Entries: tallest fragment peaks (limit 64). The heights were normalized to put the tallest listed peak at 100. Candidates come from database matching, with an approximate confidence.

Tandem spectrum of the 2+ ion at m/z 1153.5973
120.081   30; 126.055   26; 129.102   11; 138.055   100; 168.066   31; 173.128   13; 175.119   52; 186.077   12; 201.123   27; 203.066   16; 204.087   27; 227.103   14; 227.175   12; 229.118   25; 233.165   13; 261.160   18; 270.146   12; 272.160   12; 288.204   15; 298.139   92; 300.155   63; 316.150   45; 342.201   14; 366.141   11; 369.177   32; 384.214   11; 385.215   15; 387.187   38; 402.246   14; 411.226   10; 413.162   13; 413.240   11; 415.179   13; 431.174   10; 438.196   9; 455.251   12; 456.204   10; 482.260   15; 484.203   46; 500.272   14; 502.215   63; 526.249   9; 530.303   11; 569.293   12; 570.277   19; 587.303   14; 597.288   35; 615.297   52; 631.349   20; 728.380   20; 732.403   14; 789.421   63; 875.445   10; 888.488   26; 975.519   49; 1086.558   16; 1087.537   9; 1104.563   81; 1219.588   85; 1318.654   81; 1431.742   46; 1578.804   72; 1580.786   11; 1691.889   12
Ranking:
* DSLADLIFLVDESVGTTQNLR, 0.99
Modified residues: none; Theoretical neutral mass: 2305.1802 Da; Intensity explained: 78%; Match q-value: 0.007; Source protein: Collagen alpha-5(VI) chain (Col6a5, A6H584); Protein positions: 264-284
Ion assignments: 175.119 -> y(1) | 288.204 -> y(2) | 402.246 -> y(3) | 530.303 -> y(4) | 631.349 -> y(5) | 732.403 -> y(6) | 789.421 -> y(7) | 888.488 -> y(8) | 975.519 -> y(9) | 1104.563 -> y(10) | 1219.588 -> y(11) | 1318.654 -> y(12) | 1431.742 -> y(13) | 1578.804 -> y(14) | 1691.889 -> y(15) | 203.066 -> b(2) | 316.150 -> b(3) | 387.187 -> b(4) | 502.215 -> b(5) | 615.297 -> b(6) | 728.380 -> b(7) | 875.445 -> b(8) | 385.215 -> y(3)-NH3 | 1086.558 -> y(10)-H2O | 1087.537 -> y(10)-NH3 | 298.139 -> b(3)-H2O | 369.177 -> b(4)-H2O | 484.203 -> b(5)-H2O | 597.288 -> b(6)-H2O | 587.303 -> a(6) | 173.128 -> internal SL-CO | 201.123 -> internal SL | 227.175 -> internal LI | 229.118 -> internal DL | 233.165 -> internal IF-CO | 261.160 -> internal IF | 272.160 -> internal SLA | 300.155 -> internal LAD | 342.201 -> internal DLI | 413.240 -> internal LADL | 431.174 -> internal VDES | 120.081 -> imm F

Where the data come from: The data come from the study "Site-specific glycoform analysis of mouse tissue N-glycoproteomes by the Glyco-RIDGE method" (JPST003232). The sample material stems from Mus musculus. Conditions of this sample: material: testis. The proteins were cleaved with trypsin. MS used: LTQ Orbitrap Velos.